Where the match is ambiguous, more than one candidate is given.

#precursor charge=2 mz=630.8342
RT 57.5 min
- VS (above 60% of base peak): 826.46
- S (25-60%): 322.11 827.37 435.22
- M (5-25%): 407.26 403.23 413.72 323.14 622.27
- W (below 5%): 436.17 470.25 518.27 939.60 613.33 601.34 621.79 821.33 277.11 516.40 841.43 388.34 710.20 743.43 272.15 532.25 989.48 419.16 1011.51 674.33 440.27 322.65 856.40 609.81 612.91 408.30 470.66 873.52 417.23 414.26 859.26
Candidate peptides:
1. TGYIPQGGVGGVR (good, 90%)
Calculated mass: 1259.6622 Da
Precursor error: -6.6 ppm
Share of listed intensity explained: 76%
Cleavages seen: 5 of 12
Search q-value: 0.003
Organism: Prymnesium parvum
Residues the ladder does not order: T1-Y3, G7-V9, G10-R13
Identified fragments: {"388.34": "y4", "601.34": "y7", "826.46": "y9", "413.72": "y9 2+", "939.60": "y10", "322.11": "b3", "435.22": "b4", "532.25": "b5", "873.52": "b9", "417.23": "b4-H2O", "856.40": "b9-NH3", "407.26": "a4", "621.79": "parent-H2O 2+", "436.17": "b4 isotope", "827.37": "y9 isotope"}

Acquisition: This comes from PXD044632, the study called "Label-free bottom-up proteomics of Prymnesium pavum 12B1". The biological material was derived from Prymnesium parvum. Sample conditions: strain: 12B1; material: lyophilized cell pellet; extract: tryptic peptides (urea/SDS lysate). The digestion used trypsin. These are CID spectra acquired on Orbitrap Fusion. Fragment m/z values are accurate only to about 0.5.